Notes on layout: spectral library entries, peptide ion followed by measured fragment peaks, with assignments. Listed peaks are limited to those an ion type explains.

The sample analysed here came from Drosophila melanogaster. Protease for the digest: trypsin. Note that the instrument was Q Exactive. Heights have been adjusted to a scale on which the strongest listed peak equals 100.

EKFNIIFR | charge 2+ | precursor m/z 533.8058
102.055 8 a1
120.081 33 F immonium
175.119 45 y1
240.134 43 b2-H2O
305.160 7 y2-NH3
322.187 19 y2
387.203 12 b3-H2O
435.272 31 y3
525.299 14 precursor-NH3^2
548.357 15 y4
662.392 51 y5
809.463 100 y6
Conf.: 99%

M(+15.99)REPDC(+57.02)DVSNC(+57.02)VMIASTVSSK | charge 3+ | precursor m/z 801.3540
129.102 4 y1-H2O
133.043 9 C(cam) immonium
147.113 4 y1
187.107 3 int. VS
217.137 3 int. MI-CO
234.146 4 y2
245.133 3 int. MI
275.079 2 int. NC(+57.02)
304.145 2 b2
321.176 14 y3
362.112 3 int. SNC(+57.02)
420.247 4 y4
433.187 7 b3
521.294 5 y5
601.729 3 b10-H2O^2
608.326 26 y6
610.742 5 b10^2
679.362 69 y7
740.287 6 b12^2
790.376 4 y15-H2O^2
792.443 46 y8
920.321 68 b7
923.482 100 y9
955.390 5 b8-CH4SO
991.396 8 a8
1019.385 40 b8
1022.538 19 y10
1088.422 7 b9-H2O
1296.614 4 y12
1380.492 49 b11
Conf.: 99%

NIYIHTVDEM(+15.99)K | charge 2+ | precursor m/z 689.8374
110.071 10 H immonium
129.102 9 y1-H2O
130.086 5 y1-NH3
136.076 31 Y immonium
147.112 5 y1
200.139 100 a2
228.134 56 b2
230.150 5 y2-CH4SO
294.148 10 y2
391.198 52 b3
576.274 18 y9^2
674.329 10 y6-CH4SO
738.332 14 y6
811.389 40 y7-CH4SO
875.390 49 y7
988.465 12 y8
1151.542 10 y9
Conf.: 99%